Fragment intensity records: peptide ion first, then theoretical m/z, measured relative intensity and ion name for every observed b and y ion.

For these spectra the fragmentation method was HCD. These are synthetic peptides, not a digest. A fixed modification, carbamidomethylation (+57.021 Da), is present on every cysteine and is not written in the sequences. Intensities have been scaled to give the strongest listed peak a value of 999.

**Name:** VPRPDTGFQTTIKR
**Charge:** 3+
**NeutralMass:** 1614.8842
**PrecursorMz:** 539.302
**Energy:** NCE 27
MZ         INTENSITY  ion
--------------------------------
175.119    278        y1
259.176    47         y4++
303.214    83         y2
309.700    247        y5++
362.193    86         b7++
373.730    173        y6++
416.298    132        y3
435.727    138        b8++
447.264    140        y7++
475.775    99         y8++
499.756    347        b9++
517.346    413        y4
526.298    203        y9++
550.280    144        b10++
565.309    216        b5
618.393    999        y5
657.346    61         b12++
666.357    112        b6
723.378    689        b7
746.452    374        y6
758.915    423        y13++
870.447    505        b8
998.505    178        b9
//

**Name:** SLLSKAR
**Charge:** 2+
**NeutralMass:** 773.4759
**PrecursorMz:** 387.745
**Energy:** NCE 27
MZ         INTENSITY  ion
--------------------------------
175.119    99         y1
201.123    374        b2
231.145    13         y4++
246.156    43         y2
287.687    323        y5++
314.207    35         b3
344.229    109        y6++
374.251    104        y3
401.239    11         b4
461.283    703        y4
574.367    999        y5
687.451    14         y6
//

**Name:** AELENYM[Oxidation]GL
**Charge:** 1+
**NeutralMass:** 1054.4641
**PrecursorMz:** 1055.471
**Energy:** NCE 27
MZ         INTENSITY  ion
--------------------------------
336.159    960        y3
499.222    572        y4
557.257    246        b5
613.265    396        y5
720.320    999        b6
855.392    189        y7
867.355    558        b7
//

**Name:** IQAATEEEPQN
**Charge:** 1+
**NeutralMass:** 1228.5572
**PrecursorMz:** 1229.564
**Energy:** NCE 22
MZ         INTENSITY  ion
--------------------------------
358.172    281        y3
487.215    123        y4
614.314    44         b6
616.257    49         y5
743.357    105        b7
846.348    73         y7
872.400    999        b8
917.385    48         y8
969.452    29         b9
988.422    75         y9
1097.511   134        b10
//

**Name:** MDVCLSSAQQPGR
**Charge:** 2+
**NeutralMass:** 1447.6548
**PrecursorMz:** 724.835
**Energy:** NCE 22
MZ         INTENSITY  ion
--------------------------------
175.119    45         y1
247.075    176        b2
329.193    800        y3
346.143    185        b3
457.252    171        y4
506.174    190        b4
552.267    165        y10++
585.310    201        y5
601.801    217        y11++
619.258    319        b5
656.347    211        y6
706.290    143        b6
743.379    468        y7
830.411    999        y8
864.359    105        b8
943.496    478        y9
992.418    152        b9
1103.526   364        y10
1120.476   374        b10
//